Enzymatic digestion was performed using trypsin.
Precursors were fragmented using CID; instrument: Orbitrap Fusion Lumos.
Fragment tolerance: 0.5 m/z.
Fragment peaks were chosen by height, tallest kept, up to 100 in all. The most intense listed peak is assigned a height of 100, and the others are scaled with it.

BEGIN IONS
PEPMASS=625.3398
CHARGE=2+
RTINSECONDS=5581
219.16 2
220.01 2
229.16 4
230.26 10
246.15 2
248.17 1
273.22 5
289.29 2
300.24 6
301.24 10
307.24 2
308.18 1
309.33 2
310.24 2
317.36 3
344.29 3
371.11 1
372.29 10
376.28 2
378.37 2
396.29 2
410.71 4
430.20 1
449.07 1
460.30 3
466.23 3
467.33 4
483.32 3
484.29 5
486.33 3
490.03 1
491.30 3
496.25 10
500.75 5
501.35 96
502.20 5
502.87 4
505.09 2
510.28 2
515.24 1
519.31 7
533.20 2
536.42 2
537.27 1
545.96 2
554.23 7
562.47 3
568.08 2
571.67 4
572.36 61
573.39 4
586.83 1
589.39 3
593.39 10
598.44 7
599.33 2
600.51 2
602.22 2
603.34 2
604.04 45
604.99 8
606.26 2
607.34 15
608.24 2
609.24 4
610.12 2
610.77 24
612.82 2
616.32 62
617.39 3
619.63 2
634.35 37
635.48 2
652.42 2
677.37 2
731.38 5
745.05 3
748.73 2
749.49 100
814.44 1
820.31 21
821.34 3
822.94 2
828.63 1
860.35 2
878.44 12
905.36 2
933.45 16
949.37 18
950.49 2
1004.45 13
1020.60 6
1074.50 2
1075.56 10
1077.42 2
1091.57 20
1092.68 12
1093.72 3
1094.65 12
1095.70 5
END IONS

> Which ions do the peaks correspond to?
y5 at 501.35; y8 at 878.44; y9 at 949.37; b1 at 301.24; b2 at 372.29; b3 at 519.31; b4 at 634.35; b5 at 749.49; b6 at 820.31; b7 at 933.45; b8 at 1004.45; b9 at 1075.56; y2-NH3 at 229.16; y5-H2O at 483.32; y5-NH3 at 484.29; a1 at 273.22; a2 at 344.29; a3 at 491.30; a4 at 606.26; y5 13C at 502.20; b4 13C at 635.48; b6 13C at 821.34; y9 13C at 950.49

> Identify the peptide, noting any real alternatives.
- (tmt)-AAFDDAIAAR (0.99)

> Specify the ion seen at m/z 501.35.
The peak at m/z 501.35 comes from y5, that is, the last 5 residues (AIAAR), charge 1+.

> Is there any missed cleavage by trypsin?
None were missed.

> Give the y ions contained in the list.
y5, y8 and y9.